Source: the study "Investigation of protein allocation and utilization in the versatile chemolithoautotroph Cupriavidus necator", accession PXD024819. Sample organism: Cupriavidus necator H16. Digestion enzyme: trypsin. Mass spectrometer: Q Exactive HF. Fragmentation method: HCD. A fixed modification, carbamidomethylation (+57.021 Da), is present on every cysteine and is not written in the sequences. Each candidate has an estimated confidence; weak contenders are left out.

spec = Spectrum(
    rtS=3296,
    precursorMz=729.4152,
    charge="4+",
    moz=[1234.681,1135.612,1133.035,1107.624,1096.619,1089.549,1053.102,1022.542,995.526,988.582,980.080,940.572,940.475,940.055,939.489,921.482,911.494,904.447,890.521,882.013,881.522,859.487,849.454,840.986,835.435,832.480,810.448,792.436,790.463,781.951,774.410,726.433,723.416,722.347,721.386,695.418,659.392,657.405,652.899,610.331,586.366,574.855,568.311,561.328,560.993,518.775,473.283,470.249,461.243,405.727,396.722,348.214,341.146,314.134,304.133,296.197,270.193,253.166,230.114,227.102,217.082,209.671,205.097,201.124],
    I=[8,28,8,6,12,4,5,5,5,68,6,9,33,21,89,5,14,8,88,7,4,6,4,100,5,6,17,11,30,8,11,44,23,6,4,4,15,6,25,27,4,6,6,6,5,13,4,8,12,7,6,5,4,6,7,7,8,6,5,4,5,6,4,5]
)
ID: LRPNEISEPVVTQFGVHLIQVLNRR
Reliability: almost certain, 99%
Modifications: none
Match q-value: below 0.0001
Source protein: Chaperone SurA (surA, Q0KEA9)
Position in protein: 420-444
Protein's organism: Cupriavidus necator
Stretches of unproven order: L1-R2, P3-E5, G15-V16, H17-R25
Peak annotations: 201.124 int IS | 205.097 int FG | 217.082 int SE | 227.102 int EP | 230.114 int TQ | 253.166 b2-NH3 | 270.193 b2 | 296.197 int PVV | 314.134 int SEP | 341.146 int PNE | 396.722 b7-H2O 2+ | 405.727 b7 2+ | 461.243 b8-H2O 2+ | 470.249 b8 2+ | 518.775 b9 2+ | 560.993 y14 3+ | 561.328 y14 3+ isotope | 568.311 b10 2+ | 574.855 y9 2+ | 610.331 b5 | 652.899 y11 2+ | 659.392 y17 3+ | 695.418 a6 | 723.416 b6 | 726.433 y12 2+ | 781.951 y13-NH3 2+ | 790.463 y13 2+ | 792.436 b7-H2O | 810.448 b7 | 832.480 y14-NH3 2+ | 840.986 y14 2+ | 882.013 y15-NH3 2+ | 890.521 y15 2+ | 911.494 a8 | 921.482 b8-H2O | 939.489 b8 | 940.055 y16 2+ | 988.582 y17 2+ | 1053.102 y18 2+ | 1096.619 y19 2+ | 1107.624 a10 | 1135.612 b10 | 1234.681 b11
Likely interfering peptide: HENVLEIGAGSGYMAALLANR, charge 3, m/z 729.37; its peaks: 473.283 y4 | 586.366 y5 | 657.405 y6 | 722.347 b6 | 835.435 b7 | 859.487 y8 | 1022.542 y9